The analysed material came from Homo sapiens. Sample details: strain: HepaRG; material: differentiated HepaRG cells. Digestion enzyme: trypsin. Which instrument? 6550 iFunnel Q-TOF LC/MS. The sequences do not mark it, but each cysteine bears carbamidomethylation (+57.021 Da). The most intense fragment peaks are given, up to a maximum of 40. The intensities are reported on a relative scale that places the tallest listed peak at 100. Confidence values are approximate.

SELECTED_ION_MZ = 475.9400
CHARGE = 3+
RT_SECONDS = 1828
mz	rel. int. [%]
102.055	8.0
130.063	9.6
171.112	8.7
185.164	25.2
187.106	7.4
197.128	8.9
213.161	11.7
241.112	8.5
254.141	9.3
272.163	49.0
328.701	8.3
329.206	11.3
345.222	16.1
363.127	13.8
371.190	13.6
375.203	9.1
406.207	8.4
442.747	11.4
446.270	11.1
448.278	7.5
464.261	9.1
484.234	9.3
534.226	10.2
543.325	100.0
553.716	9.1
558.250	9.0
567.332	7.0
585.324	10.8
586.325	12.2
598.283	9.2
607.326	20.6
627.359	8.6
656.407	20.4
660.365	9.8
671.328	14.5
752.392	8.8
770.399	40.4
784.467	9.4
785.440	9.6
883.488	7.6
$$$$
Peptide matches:
  VLSGDLGQLPTGIR | 0.99
Mods: none
Molecular formula: C62H108N18O20
Calculated monoisotopic mass: 1424.7987 Da
Precursor mass error: -0.4 ppm
Intensity explained: 57%
Bonds covered: 7 of 13
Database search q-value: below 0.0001
Species: Homo sapiens
Neutral mass: 1424.798 Da
Residues the ladder does not order: V1-L2, S3-L6, G12-R14
Fragment ions: 171.11 = int(LG) | 185.16 = a2 | 213.16 = b2 | 272.16 = y5 2+ | 345.22 = y3 | 446.27 = y4 | 543.33 = y5 | 585.32 = b6 | 607.33 = y12 2+ | 656.41 = y6 | 752.39 = b8-H2O | 770.40 = b8 | 784.47 = y7 | 883.49 = b9